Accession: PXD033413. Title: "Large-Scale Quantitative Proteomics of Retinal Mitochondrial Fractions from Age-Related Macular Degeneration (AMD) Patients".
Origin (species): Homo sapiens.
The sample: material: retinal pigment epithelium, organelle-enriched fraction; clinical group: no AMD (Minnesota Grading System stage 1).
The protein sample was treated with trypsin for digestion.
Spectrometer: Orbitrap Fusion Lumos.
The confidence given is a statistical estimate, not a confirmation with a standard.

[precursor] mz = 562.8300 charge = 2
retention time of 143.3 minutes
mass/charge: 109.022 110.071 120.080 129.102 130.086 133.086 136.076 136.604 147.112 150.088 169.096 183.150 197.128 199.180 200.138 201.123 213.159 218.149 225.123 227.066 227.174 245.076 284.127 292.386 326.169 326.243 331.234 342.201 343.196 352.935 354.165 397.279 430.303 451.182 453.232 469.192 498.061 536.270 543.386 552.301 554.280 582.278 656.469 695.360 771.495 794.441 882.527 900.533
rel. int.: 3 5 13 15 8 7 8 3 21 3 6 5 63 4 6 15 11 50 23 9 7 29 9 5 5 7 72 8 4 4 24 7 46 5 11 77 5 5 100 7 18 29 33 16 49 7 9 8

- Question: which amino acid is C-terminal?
  Residue: lysine (K).

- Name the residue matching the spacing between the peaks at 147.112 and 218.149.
  Difference 71.037, in line with alanine (A) (residue mass 71.037).

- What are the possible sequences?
  [Gln->pyro-Glu]-QLEDILVLAK, probability 99%

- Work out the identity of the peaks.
  m/z 543.386: y5
m/z 469.192: b4
m/z 331.234: y3
m/z 197.128: a2
m/z 218.149: y2
m/z 771.495: y7
m/z 430.303: y4
m/z 656.469: y6
m/z 245.076: int(ED)
m/z 582.278: b5
m/z 354.165: b3
m/z 225.123: b2
m/z 147.112: y1
m/z 554.280: a5
m/z 695.360: b6
m/z 129.102: y1-H2O
m/z 201.123: y2-NH3
m/z 213.159: int(LV)
m/z 882.527: y8-H2O
m/z 227.066: int(ED-H2O)
m/z 342.201: int(DIL)
m/z 130.086: y1-NH3
m/z 900.533: y8
m/z 326.243: int(ILV)
m/z 397.279: int(LVLA)
m/z 227.174: int(IL)
m/z 200.138: y2-H2O
m/z 451.182: b4-H2O
m/z 326.169: a3
m/z 199.180: int(IL-CO)

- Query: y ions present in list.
  y1, y2, y3, y4, y5, y6, y7 and y8.

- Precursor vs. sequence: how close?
  Using the theoretical m/z of 562.8317, one obtains an error of -3.0 ppm.

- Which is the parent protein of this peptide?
  Microtubule-actin cross-linking factor 1, isoforms 6/7 (MACF1, O94854), residues 1574 to 1583.